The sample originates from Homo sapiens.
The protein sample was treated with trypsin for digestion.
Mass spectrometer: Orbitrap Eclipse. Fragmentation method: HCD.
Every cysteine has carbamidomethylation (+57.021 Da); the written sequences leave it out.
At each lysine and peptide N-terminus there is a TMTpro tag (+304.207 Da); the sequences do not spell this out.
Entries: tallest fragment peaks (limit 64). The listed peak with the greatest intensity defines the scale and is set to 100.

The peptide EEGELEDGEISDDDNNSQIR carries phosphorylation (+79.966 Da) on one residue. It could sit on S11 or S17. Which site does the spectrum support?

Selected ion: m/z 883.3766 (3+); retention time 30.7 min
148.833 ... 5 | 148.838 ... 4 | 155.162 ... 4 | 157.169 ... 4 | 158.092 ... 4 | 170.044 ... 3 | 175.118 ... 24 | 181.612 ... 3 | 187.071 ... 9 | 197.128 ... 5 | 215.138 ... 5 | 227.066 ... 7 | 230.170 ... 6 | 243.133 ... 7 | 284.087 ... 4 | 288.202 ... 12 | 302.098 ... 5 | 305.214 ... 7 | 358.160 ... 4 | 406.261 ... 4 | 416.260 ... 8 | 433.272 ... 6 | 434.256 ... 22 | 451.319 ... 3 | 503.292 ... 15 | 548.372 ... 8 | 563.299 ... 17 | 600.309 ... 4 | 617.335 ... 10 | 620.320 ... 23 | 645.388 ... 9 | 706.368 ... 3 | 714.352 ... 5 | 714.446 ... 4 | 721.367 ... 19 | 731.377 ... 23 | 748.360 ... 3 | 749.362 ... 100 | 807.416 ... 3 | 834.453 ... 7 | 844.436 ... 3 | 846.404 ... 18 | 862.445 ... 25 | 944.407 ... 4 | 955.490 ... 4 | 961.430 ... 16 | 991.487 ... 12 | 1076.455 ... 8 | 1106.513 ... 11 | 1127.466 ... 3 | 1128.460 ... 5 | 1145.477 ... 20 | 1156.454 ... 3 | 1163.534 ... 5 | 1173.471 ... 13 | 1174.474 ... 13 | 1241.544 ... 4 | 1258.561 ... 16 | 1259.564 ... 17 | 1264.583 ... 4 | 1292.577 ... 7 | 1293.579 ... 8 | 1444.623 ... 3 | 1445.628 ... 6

The residue carrying it is S11: EEGELEDGEIS[+79.9663]DDDNNSQIR. Ion(s) y6 at 731.377, y7 at 846.404 and y8 at 961.430: match for S11, no match for S17.

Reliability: almost certain
Assignments: y1-NH3 at 158.09; y1 at 175.12; EG internal at 187.07; EL-CO internal at 215.14; EL internal at 243.13; EDG-H2O internal at 284.09; y2 at 288.20; EDG internal at 302.10; tag ion at 305.21; LED internal at 358.16; a1 at 406.26; y3 at 416.26; b1 at 434.26; y4 at 503.29; b2 at 563.30; y5-NH3 at 600.31; y5 at 617.34; b3 at 620.32; y6-NH3 at 714.35; a4 at 721.37; y6 at 731.38; b4 at 749.36; a5 at 834.45; b5-H2O at 844.44; y7 at 846.40; b5 at 862.45; y8-NH3 at 944.41; y8 at 961.43; b6 at 991.49; y9 at 1076.46; b7 at 1106.51; y10-H3PO4 at 1145.48; b8 at 1163.53; y11-H3PO4 at 1258.56; y11-H3PO4 isotope at 1259.56; a9 at 1264.58; b9 at 1292.58; b9 isotope at 1293.58; y13-H3PO4 at 1444.62